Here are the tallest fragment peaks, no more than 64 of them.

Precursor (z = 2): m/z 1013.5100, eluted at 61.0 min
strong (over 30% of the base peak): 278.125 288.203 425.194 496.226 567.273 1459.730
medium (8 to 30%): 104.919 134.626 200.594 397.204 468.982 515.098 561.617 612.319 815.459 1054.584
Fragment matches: 496.226 = b5+, 278.125 = b3+, 567.273 = b6+, 425.194 = b4+, 1459.730 = y12+, 288.203 = y2+, 1054.584 = y9+
Potential peptides:
- (+26.02)-GGHFAAFEEPELLAQDIR (prob. 40%)
Measured neutral mass: 2025.005 Da

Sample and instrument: Organism of origin: Homo sapiens. Experimental condition: run type: fraction series; material: kidney cortex biopsy, pooled; fraction: gel slice 14. The enzyme used for digestion was trypsin. MS/MS acquired on Q Exactive HF.